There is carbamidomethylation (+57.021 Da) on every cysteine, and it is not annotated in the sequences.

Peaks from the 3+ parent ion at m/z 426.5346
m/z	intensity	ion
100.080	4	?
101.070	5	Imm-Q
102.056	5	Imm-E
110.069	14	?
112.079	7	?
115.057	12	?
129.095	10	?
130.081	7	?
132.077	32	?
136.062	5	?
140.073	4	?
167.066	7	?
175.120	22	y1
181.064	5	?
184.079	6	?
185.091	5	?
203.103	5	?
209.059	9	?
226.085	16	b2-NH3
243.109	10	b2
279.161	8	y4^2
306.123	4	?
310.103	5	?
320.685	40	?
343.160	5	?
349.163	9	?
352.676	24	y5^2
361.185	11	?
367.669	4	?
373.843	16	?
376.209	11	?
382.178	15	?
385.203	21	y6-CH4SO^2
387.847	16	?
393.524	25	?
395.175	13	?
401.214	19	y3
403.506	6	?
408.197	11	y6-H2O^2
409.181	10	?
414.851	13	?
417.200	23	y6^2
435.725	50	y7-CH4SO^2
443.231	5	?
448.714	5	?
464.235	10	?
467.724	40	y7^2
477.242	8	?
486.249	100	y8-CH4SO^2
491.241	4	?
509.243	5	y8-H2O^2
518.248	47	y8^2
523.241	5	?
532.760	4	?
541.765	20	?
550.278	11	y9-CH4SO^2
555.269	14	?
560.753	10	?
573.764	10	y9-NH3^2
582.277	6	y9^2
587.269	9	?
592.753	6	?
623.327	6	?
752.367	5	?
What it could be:
* NQTTEM[Oxidation]RPER (0.99)
Modifications: oxidation on M6; Formula: C49H84N18O20S; Calculated mass: 1276.5830 Da; Mass error: -0.8 ppm; Share of listed intensity explained: 49%; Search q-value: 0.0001; Source protein: Cornulin (CRNN, Q9UBG3); Residues: 201-210; Protein's organism: Homo sapiens; Neutral mass: 1276.582 Da; Residues the ladder does not order: P8-E9

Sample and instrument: Species sampled: Homo sapiens. Experimental condition: material: saliva. enzyme=trypsin. Acquired on Q Exactive.